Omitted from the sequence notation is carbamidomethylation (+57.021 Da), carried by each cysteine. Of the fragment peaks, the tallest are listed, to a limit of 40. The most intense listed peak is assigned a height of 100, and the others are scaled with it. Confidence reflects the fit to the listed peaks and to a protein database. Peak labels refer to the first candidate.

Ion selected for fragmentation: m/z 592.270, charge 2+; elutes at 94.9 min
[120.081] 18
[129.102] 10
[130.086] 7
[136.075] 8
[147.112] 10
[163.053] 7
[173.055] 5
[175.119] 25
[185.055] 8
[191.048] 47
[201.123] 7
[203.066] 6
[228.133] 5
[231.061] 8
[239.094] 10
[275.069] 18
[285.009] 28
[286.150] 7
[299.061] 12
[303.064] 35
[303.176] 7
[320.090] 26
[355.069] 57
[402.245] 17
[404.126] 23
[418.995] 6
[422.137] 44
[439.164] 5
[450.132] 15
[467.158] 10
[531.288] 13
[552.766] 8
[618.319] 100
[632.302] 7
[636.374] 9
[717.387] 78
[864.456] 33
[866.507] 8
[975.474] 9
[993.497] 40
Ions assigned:
120.081	imm. F
163.053	a(1)
175.119	y(1)
191.048	b(1)
228.133	int(VQ)
286.150	y(2)-NH3
303.176	y(2)
320.090	b(2)
402.245	y(3)
439.164	a(3)
467.158	b(3)
531.288	y(4)
618.319	y(5)
717.387	y(6)
864.456	y(7)
993.497	y(8)
Leading candidate: [Carbamyl]-M[Oxidation]EFVSEVQR
Est. probability: 0.99
Not ruled out: -
Calculated mass: 1182.5339 Da | Backbone bonds with an ion: 8 of 8 | Organism: Homo sapiens | Observed mass: 1182.525 Da

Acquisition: Derived from Homo sapiens. Conditions of this sample: run type: fraction series; strain: HEK293; material: cells; dose: 250 µg peptide; fraction: 01. Digestion of the proteins employed trypsin. These are HCD spectra.